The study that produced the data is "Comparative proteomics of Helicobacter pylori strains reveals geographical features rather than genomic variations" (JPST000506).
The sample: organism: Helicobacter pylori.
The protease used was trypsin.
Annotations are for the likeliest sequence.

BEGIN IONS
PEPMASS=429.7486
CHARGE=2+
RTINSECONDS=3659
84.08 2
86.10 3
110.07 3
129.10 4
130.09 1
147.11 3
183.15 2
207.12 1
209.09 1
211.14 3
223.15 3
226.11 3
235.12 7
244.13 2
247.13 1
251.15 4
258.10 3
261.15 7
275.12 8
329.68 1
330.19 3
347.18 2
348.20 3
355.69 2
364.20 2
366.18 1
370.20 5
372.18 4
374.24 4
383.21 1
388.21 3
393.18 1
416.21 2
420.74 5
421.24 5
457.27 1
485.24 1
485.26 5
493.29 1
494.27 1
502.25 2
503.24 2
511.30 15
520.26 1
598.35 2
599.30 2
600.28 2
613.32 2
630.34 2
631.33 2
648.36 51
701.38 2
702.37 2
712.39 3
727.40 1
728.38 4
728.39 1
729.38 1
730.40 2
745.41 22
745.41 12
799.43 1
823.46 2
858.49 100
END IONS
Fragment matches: y1+ +K at 147.11 | y2+ +N at 261.15 | y3+ +I at 374.24 | y4+ +H at 511.30 | y5+ +H at 648.36 | y6+ +P at 745.41 | b3+ +LPH at 348.20 | b4+ +H at 485.26 | b5+ +I at 598.35 | b6+ +N at 712.39 | y1-H2O+ at 129.10 | y1-NH3+ at 130.09 | y2-NH3+ at 244.13 | y4-H2O+ at 493.29 | y4-NH3+ at 494.27 | y5-NH3+ at 631.33 | y6-NH3+ at 728.38 | b3-H2O+ at 330.19 | a2+ at 183.15 | a4+ at 457.27 | precursor-H2O++ at 420.74 | precursor-NH3++ at 421.24 | precursor+ at 858.49 | internal PHH at 372.18 | internal HHI at 388.21 | internal HHIN at 502.25 | internal PHHIN at 599.30 | Imm-K-NH3 at 84.08 | Imm-L/I at 86.10 | Imm-H at 110.07
Best match: LPHHINK (prob. 99%)
Precursor error: -5.3 ppm
Intensity explained: 73%
Bonds covered: 6 of 6
Protein: Large ribosomal subunit protein bL32 (rpmF, P56054)
Position in protein: 37-43
Precursor neutral mass: 857.483 Da
Residues the ladder does not order: none